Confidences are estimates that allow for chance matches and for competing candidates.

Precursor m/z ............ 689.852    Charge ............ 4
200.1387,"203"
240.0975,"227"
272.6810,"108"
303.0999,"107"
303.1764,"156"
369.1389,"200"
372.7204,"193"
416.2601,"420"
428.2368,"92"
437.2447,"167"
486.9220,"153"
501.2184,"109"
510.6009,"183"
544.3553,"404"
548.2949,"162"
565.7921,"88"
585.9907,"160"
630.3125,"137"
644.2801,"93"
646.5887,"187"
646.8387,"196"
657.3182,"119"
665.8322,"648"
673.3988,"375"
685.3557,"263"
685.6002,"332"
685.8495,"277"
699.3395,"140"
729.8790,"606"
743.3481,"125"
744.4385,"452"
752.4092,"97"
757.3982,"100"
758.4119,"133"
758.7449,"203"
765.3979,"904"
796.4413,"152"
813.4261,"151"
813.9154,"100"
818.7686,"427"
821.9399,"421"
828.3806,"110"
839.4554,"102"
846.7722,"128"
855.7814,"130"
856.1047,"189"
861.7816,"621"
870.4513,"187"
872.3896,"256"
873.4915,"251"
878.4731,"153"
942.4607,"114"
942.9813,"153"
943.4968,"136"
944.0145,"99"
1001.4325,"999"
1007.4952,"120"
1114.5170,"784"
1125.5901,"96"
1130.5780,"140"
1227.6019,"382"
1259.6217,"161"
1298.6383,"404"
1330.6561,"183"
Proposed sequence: (ac)-MEGQRVEELLAKAEQEEAEKLQR
How sure: 0.99
Modifications: acetylation on the N-terminus
Calculated monoisotopic mass: 2755.3811 Da
Matched intensity: 77%
Bond coverage: 18 of 22
Taxon: Mus musculus
Neutral mass: 2755.379 Da
Assignments: 303.1764 (y2 +QR), 416.2601 (y3 +L), 544.3553 (y4 +K), 272.6810 (y4^2+), 673.3988 (y5 +E), 744.4385 (y6 +A), 372.7204 (y6^2+), 437.2447 (y7^2+ +E), 1130.5780 (y9 +QE), 565.7921 (y9^2+), 1259.6217 (y10 +E), 630.3125 (y10^2+), 1330.6561 (y11 +A), 665.8322 (y11^2+), 729.8790 (y12^2+ +K), 486.9220 (y12^3+), 765.3979 (y13^2+ +A), 510.6009 (y13^3+), 821.9399 (y14^2+ +L), 548.2949 (y14^3+), 878.4731 (y15^2+ +L), 585.9907 (y15^3+), 861.7816 (y22^3+), 646.5887 (y22^4+), 303.0999 (b2 +(ac)-ME), 644.2801 (b5 +GQR), 743.3481 (b6 +V), 872.3896 (b7 +E), 1001.4325 (b8 +E), 501.2184 (b8^2+), 1114.5170 (b9 +L), 1227.6019 (b10 +L), 1298.6383 (b11 +A), 813.9154 (b14^2+ +KAE), 942.4607 (b16^2+ +QE), 428.2368 (y7-18^2+), 657.3182 (y11-17^2+), 813.4261 (y14-17^2+), 685.6002 (p-17^4+), 200.1387 (internal AK), 646.8387 (y22^4+ isotope), 685.8495 (p-17^4+ isotope)

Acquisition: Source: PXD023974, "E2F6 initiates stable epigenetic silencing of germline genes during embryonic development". The sample derives from Mus musculus. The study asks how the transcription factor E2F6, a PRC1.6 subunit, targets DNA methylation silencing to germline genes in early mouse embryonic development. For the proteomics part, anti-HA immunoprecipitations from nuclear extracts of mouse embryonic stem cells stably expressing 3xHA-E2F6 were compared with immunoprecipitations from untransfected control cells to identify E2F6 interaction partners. Recorded for this sample: strain: E14TG2a embryonic stem cells; material: nuclear extract; genotype: 3xHA-E2F6 expressing; treatment: anti-HA immunoprecipitation. Measured on Q Exactive Plus.